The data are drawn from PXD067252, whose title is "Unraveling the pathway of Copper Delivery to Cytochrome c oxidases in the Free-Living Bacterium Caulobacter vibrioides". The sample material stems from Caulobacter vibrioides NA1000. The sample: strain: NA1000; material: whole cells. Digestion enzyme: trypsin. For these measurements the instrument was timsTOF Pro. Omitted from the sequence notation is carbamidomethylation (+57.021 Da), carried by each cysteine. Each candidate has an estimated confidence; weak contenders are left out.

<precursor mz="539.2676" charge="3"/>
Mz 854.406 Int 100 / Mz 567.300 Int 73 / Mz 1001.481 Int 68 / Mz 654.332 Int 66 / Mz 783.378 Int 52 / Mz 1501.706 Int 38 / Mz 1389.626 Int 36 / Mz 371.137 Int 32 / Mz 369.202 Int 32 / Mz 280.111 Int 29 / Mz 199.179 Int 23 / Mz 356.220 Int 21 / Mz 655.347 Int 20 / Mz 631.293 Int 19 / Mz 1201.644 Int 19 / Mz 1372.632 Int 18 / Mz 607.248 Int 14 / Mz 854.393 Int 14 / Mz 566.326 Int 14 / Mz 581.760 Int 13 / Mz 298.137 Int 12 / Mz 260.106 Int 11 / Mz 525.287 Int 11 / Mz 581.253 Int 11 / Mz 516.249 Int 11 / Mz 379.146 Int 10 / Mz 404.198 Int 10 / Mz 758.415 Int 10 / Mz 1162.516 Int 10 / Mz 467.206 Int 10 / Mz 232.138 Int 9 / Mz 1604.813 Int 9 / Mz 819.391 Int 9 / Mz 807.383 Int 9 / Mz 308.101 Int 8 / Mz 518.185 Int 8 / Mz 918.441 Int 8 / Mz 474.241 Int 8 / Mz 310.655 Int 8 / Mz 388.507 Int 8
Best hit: LLEVCFAESPTHGR
Est. probability: 0.99
Modifications: only the fixed ones | Elemental formula: C70H110N20O22S | Calculated monoisotopic mass: 1614.7824 Da | Explained intensity: 59% | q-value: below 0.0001 | Species: Caulobacter vibrioides | Neutral mass: 1614.781 Da | Residues the ladder does not order: P10-T11, G13-R14
Identified fragments: a2 = 199.18, y2 = 232.14, internal VC = 260.11, b3 = 356.22, y3 = 369.20, internal CFA = 379.15, y5 = 567.30, y10++ = 581.25, y10++ M+1 = 581.76, y6 = 654.33, y7 = 783.38, y8 = 854.41, y9 = 1001.48, y12 = 1389.63